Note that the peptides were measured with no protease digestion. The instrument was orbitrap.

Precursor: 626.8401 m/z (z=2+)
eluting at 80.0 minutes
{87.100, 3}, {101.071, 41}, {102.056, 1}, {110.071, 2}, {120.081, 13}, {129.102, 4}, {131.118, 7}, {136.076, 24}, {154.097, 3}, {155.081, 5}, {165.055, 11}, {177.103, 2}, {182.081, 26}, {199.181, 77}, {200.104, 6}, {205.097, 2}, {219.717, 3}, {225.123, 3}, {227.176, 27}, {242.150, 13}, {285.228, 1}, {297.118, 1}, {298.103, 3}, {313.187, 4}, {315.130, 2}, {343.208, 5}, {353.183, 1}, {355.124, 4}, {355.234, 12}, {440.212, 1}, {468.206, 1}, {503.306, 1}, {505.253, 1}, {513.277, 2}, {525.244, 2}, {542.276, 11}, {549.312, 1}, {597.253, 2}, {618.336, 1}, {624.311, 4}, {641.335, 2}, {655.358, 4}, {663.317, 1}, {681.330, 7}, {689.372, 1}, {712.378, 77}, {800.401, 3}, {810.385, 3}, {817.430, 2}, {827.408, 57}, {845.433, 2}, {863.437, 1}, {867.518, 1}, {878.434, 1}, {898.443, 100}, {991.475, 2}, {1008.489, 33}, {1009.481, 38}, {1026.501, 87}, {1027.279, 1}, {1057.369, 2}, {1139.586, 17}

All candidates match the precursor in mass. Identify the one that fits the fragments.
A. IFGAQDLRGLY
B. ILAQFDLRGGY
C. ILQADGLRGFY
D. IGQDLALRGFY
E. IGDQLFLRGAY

C.

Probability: 0.99
Peak labels: 182.08: y1 | 542.28: y4 | 655.36: y5 | 712.38: y6 | 827.41: y7 | 898.44: y8 | 1026.50: y9 | 1139.59: y10 | 227.18: b2 | 355.23: b3 | 525.24: y4-NH3 | 810.39: y7-NH3 | 1008.49: y9-H2O | 1009.48: y9-NH3 | 199.18: a2 | 177.10: int. GF-CO | 200.10: int. QA | 205.10: int. GF | 242.15: int. LQ | 313.19: int. LQA | 315.13: int. QAD | 101.07: immonium Q | 120.08: immonium F | 136.08: immonium Y